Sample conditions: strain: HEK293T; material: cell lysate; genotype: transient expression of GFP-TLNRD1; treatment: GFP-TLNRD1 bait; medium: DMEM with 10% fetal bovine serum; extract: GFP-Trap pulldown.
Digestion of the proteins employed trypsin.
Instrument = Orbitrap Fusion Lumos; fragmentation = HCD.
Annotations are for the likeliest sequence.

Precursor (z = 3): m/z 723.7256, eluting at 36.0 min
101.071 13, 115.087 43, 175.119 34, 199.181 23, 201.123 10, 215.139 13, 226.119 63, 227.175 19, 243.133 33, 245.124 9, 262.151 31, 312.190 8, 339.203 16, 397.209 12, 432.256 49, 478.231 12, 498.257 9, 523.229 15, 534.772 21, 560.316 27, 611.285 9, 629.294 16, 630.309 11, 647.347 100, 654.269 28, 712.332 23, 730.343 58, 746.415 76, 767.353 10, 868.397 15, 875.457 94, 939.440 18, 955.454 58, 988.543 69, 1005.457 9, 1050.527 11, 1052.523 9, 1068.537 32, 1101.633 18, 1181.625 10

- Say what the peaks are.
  {"y_1": 175.12, "y_2": 262.15, "y_4": 432.26, "y_5": 560.32, "y_6": 647.35, "y_7": 746.42, "y_8": 875.46, "y_9": 988.54, "y_10": 1101.63, "b_3": 312.19, "b_5": 498.26, "b_6": 629.29, "b_7": 730.34, "b_9": 955.45, "b_10": 1068.54, "b_11": 1181.63, "y_2-NH3": 245.12, "b_6-H2O": 611.29, "b_7-H2O": 712.33, "b_10-H2O": 1050.53, "LL-CO internal": 199.18, "LS internal": 201.12, "LE-CO internal": 215.14, "PQ internal": 226.12, "LL internal": 227.18, "LE internal": 243.13, "PQL internal": 339.20, "PLAD internal": 397.21, "immonium Q": 101.07}

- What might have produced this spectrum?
  - TPLADMTPQLLLEVSQGLSR | 0.98

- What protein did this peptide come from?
  Talin rod domain-containing protein 1 (TLNRD1, Q9H1K6), residues 170 to 189.